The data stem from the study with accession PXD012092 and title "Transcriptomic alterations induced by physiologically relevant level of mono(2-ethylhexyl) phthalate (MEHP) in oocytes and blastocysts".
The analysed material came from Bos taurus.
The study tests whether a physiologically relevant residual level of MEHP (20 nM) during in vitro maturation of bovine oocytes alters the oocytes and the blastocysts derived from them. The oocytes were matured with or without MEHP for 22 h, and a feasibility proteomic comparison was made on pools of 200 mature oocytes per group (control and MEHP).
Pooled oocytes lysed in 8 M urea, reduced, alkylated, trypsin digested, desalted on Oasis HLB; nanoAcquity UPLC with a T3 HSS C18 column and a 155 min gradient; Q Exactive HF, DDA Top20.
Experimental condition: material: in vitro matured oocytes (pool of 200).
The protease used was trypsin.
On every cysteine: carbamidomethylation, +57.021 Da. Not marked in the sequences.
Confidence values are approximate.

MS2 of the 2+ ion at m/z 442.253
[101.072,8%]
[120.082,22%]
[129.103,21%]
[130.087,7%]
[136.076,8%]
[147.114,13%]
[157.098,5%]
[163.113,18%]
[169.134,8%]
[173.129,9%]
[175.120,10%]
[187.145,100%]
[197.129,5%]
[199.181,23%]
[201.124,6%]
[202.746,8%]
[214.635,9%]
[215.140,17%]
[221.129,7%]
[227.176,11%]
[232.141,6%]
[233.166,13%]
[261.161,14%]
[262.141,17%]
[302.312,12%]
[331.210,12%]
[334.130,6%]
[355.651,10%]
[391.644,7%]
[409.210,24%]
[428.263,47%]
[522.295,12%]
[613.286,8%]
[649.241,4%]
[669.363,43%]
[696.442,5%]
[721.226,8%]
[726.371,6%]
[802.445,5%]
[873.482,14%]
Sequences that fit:
* TLFLFDK	99%
Chemical formula: C44H66N8O11
Theoretical neutral mass: 882.4851 Da
Backbone bonds with an ion: 5 of 6
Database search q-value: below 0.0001
From protein: Pleckstrin homology and RhoGEF domain containing G1 (PLEKHG1, A0AAA9SF51)
Protein positions: 436-442
Observed mass: 882.491 Da
Ions assigned:
- 147.114: y1
- 262.141: y2
- 409.210: y3
- 522.295: y4
- 669.363: y5
- 215.140: b2
- 129.103: y1-H2O
- 130.087: y1-NH3
- 197.129: b2-H2O
- 187.145: a2
- 233.166: internal-LF-CO
- 261.161: internal-LF
- 120.082: immonium F